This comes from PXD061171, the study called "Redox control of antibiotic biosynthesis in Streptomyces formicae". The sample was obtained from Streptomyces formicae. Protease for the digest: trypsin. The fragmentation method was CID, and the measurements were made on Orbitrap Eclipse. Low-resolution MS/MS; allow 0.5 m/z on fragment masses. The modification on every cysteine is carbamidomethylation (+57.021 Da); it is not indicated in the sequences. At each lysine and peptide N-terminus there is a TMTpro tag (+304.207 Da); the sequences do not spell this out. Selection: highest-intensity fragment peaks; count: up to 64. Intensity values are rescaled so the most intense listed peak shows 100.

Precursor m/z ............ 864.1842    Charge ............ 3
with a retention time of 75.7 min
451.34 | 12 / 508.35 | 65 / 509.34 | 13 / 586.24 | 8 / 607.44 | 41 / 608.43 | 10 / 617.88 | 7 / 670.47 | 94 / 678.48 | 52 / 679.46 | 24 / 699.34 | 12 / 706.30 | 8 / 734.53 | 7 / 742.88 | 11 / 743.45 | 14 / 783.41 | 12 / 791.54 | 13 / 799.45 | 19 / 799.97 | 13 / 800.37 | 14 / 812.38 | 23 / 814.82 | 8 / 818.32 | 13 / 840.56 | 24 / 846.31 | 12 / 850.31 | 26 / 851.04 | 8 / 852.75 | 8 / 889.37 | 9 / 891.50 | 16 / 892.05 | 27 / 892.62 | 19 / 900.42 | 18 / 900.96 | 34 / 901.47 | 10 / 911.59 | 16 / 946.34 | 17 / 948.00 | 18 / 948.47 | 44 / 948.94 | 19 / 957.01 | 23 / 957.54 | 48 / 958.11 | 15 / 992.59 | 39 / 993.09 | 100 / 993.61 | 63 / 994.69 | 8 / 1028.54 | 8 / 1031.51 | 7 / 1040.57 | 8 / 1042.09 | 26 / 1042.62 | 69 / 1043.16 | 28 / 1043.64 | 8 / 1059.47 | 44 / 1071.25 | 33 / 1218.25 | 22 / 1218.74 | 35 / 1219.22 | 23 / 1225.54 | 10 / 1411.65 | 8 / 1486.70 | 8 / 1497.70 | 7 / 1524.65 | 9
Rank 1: SNKPQASYLTTLAVGK
Conf.: 99%
Mods: only the fixed ones
Calculated mass: 2589.5312 Da
Error: -0.2 ppm
Explained intensity: 39%
Cleavages seen: 10 of 15
Source protein: Aminopeptidase N (KY5_7107c, A0A291QL00)
Precursor neutral mass: 2589.531 Da
Order taken from the database: S1-N2, K3-A6, S7-Y8
Matched peaks: 508.35: y_2, 993.61: y_7, 678.48: y_4, 957.54: b_12 2+, 607.44: y_3, 992.59: b_13 2+, 900.96: b_11 2+, 1043.16: y_14 2+, 1042.09: b_14 2+, 850.31: b_10 2+, 679.46: y_4 13C, 892.62: y_6, 799.45: b_9 2+, 891.50: b_11-H2O 2+, 791.54: y_5, 509.34: y_2 13C, 451.34: y_1, 742.88: b_8 2+, 608.43: y_3 13C, 994.69: y_7 13C, 617.88: b_6 2+